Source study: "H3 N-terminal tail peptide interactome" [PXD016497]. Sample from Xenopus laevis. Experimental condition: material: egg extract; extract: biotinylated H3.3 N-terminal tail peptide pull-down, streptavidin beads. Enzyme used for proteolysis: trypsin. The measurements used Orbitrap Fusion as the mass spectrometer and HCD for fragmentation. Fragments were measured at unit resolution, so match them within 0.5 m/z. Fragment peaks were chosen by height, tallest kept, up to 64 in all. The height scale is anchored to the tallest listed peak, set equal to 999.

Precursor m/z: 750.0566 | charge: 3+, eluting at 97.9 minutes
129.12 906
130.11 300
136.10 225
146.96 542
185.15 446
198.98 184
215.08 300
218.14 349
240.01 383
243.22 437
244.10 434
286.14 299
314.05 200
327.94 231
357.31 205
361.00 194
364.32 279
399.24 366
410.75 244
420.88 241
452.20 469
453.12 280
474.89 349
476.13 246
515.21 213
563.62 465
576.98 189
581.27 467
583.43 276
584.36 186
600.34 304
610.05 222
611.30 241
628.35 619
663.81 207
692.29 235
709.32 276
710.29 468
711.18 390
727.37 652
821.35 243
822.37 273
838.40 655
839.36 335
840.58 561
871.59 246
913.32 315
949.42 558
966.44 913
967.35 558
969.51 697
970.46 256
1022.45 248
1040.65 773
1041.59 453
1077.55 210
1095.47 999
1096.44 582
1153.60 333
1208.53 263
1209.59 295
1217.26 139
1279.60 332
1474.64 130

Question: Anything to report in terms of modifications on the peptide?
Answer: No, there is none to report.

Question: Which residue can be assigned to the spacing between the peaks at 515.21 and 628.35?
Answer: Delta = 113.14; match: leucine or isoleucine (L/I) (residue mass 113.08).

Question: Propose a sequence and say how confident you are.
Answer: KTPMGIVLEALEQQEESFAK (very high)

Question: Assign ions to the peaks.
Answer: 129.12 y1-H2O, 146.96 y1, 218.14 y2, 364.32 b7^2, 420.88 b8^2, 452.20 y4, 515.21 b5, 581.27 y5, 611.30 b6-NH3, 628.35 b6, 692.29 y6-H2O, 709.32 b7-H2O, 710.29 y6, 727.37 b7, 821.35 y7-NH3, 822.37 b8-H2O, 838.40 y7, 839.36 y7 M+1, 840.58 b8, 966.44 y8, 967.35 y8 M+1, 969.51 b9, 970.46 b9 M+1, 1040.65 b10, 1041.59 b10 M+1, 1077.55 y9-H2O, 1095.47 y9, 1096.44 y9 M+1, 1153.60 b11, 1208.53 y10, 1279.60 y11